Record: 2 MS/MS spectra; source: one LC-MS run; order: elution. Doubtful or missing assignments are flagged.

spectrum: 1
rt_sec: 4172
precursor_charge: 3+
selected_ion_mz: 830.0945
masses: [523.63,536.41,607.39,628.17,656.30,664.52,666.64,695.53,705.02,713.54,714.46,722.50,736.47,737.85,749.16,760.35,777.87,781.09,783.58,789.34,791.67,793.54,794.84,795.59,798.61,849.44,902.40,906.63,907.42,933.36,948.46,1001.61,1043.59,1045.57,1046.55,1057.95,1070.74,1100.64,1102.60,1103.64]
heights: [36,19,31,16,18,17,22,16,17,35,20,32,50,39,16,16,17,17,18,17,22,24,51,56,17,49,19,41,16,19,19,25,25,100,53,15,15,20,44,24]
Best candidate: (cam)-SKGSLEDQVVQTNPVLEAFGNAK
Reliability: doubtful
Other contenders: SKGSLED(cam)QVVQTNPVLEAFGNAK [doubtful]; SKGSLE(cam)DQVVQTNPVLEAFGNAK [doubtful]
Peak annotations under the best match: 523.63 [y10^2+] | 536.41 [y5] | 607.39 [y6] | 713.54 [b13-H2O^2+] | 722.50 [b13^2+] | 736.47 [y7] | 849.44 [y8] | 902.40 [b8] | 948.46 [y9] | 1001.61 [b9] | 1045.57 [y10] | 1046.55 [y10 M+1] | 1100.64 [b10]

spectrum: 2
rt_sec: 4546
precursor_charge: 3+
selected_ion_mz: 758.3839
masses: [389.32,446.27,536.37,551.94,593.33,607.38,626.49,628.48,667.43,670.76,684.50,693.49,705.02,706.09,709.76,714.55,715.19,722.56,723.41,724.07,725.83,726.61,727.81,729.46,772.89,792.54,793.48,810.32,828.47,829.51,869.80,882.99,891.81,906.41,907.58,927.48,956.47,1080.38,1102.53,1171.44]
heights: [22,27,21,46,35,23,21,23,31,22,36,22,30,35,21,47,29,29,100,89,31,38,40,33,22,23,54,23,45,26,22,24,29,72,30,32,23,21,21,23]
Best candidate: GSLEDQVVQTNPVLE(cam)AFGNAK
Reliability: tentative
Other contenders: n/a
Peak annotations: 389.32 [y4] | 536.37 [y5] | 551.94 [y10^2+] | 607.38 [y6] | 684.50 [b13^2+] | 723.41 [y13^2+] | 729.46 [b7] | 772.89 [y14^2+] | 793.48 [y7] | 810.32 [b8-H2O] | 828.47 [b8] | 829.51 [b8 M+1] | 869.80 [b16^2+] | 906.41 [y8] | 907.58 [y8 M+1] | 956.47 [b9] | 1102.53 [y10] | 1171.44 [b11]

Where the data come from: Origin (species): Drosophila melanogaster. Tandem affinity purification (protein G/streptavidin GSTAP tag, TEV cleavage) of dipeptide proteins from fly heads; trypsin digestion; C8 tip cleanup; nanoLC C18 90 min gradient; LTQ Orbitrap Velos top-15 DDA with CID; Mascot search. Recorded for this sample: material: brain (adult neurons); genotype: elavGS-driven polyPR (90-100 repeats) with GSTAP tag; treatment: bait: polyPR; extract: tandem affinity purification (GSTAP). Digestion protease: trypsin. How were the spectra acquired? On LTQ Orbitrap Velos, using CID. Fragment m/z values are accurate only to about 0.5.